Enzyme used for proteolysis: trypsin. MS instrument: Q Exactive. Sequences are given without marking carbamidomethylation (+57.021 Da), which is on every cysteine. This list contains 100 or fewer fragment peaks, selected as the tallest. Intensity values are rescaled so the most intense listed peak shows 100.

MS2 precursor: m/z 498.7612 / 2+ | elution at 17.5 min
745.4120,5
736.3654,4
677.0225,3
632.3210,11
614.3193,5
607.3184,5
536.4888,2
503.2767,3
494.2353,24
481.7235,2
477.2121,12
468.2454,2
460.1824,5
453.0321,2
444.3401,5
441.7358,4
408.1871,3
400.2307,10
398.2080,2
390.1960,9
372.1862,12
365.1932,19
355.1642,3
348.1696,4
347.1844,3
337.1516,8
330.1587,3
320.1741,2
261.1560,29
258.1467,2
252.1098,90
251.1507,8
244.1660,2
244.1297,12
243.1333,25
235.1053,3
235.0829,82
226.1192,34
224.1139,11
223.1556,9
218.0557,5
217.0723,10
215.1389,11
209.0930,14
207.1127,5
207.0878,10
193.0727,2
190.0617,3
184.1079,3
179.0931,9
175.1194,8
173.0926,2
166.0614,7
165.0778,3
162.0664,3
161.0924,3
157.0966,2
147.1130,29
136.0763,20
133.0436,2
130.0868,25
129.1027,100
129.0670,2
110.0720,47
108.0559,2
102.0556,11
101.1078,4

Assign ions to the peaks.
147.1130 = y1 | 261.1560 = y2 | 390.1960 = y3 | 503.2767 = y4 | 632.3210 = y5 | 745.4120 = y6 | 441.7358 = y7 2+ | 252.1098 = b2 | 365.1932 = b3 | 494.2353 = b4 | 607.3184 = b5 | 736.3654 = b6 | 129.1027 = y1-H2O | 130.0868 = y1-NH3 | 244.1297 = y2-NH3 | 372.1862 = y3-H2O | 614.3193 = y5-H2O | 235.0829 = b2-NH3 | 347.1844 = b3-H2O | 348.1696 = b3-NH3 | 477.2121 = b4-NH3 | 224.1139 = a2 | 215.1389 = int. IE-CO | 223.1556 = int. HI-CO | 243.1333 = int. IE | 251.1507 = int. HI | 101.1078 = imm K | 102.0556 = imm E | 110.0720 = imm H

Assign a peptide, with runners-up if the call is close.
NHIEIENK
ID confidence: 0.99
Alternatives: none

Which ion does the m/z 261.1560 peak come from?
m/z 261.1560 = y2; the last 2 residues (NK), charge 1+.

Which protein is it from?
HD domain-containing protein (HMPREF9195_01765, A0AA87NPN7, Treponema medium), residues 462 to 469.

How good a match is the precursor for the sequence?
The mass error is +4.2 ppm, as the calculated m/z is 498.7591.

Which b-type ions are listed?
b2, b3, b4, b5 and b6.